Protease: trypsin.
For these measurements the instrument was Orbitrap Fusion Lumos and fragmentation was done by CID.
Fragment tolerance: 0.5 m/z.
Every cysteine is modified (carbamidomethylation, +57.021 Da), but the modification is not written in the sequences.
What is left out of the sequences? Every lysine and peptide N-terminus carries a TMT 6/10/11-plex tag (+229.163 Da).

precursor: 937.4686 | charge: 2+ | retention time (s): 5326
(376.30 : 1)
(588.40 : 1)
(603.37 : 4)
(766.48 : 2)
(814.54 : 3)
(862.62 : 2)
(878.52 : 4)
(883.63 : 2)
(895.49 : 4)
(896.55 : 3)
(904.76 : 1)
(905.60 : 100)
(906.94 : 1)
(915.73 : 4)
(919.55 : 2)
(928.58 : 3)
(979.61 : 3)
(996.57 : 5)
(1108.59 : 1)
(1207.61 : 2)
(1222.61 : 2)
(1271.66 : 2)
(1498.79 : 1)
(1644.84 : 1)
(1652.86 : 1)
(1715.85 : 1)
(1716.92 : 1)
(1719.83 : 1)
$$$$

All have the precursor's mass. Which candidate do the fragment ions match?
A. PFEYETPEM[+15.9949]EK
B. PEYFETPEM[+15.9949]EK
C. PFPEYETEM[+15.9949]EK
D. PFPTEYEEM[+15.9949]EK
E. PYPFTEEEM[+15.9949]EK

A. Count of matched b and y ions: 11 for A, 9 for B, 3 for C, 3 for D and 3 for E.

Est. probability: 99%
Identified fragments: 376.30 (y1) | 603.37 (b3) | 766.48 (b4) | 878.52 (y5) | 895.49 (b5) | 896.55 (b5 iso1) | 928.58 (prec-H2O++) | 979.61 (y6) | 996.57 (b6) | 1222.61 (b8) | 1271.66 (y8) | 1498.79 (b10)